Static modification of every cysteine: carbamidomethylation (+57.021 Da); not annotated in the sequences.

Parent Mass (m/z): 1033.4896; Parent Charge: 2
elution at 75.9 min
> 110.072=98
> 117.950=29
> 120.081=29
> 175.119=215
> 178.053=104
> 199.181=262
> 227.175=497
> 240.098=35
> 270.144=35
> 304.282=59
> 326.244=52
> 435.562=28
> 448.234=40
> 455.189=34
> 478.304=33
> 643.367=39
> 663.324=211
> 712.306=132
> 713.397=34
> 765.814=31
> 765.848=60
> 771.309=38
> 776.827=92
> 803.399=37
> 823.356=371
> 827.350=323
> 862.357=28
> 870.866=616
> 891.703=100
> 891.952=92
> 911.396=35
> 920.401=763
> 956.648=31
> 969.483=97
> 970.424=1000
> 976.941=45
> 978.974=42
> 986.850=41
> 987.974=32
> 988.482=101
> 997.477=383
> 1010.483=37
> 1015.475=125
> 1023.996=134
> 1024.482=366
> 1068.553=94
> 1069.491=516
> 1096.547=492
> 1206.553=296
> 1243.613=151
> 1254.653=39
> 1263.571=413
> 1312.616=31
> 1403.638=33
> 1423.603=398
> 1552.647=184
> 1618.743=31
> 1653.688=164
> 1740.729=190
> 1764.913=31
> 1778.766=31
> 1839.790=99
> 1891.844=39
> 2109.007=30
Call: LIVSTECGHVFCSQCLR [99%]
Molecular formula: C86H140N26O27S3
Calculated mass: 2064.9543 Da
Precursor error: +5.0 ppm
Intensity explained: 86%
Bonds covered: 15 of 16
Residues whose order the peaks leave open: S13-Q14
Ions assigned:
  970.424 y7
  920.401 y15²⁺
  870.866 y14²⁺
  1069.491 y8
  227.175 b2
  1096.547 b10
  1263.571 y10
  1423.603 y11
  997.477 b9
  823.356 y6
  1024.482 p-H2O²⁺
  827.350 y13²⁺
  1206.553 y9
  199.181 a2
  175.119 y1
  663.324 y5
  1740.729 y14
  1552.647 y12
  1653.688 y13
  1243.613 b11
  712.306 y11²⁺
  1839.790 y15
  110.072 H immonium
  969.483 a9
  1068.553 a10
  776.827 y12²⁺
  326.244 b3
  976.941 y16²⁺
  448.234 y3
  1891.844 b16
  643.367 b6
  803.399 b7
  911.396 y15-H2O²⁺
  1403.638 b12
  1778.766 b15
  1618.743 b14
  120.081 F immonium
  862.357 y14-NH3²⁺

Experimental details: The analysed material came from Homo sapiens. Experimental condition: strain: U2OS; material: cells; method: Q Exactive HF. Digest: trypsin. Fragment ions were generated by HCD.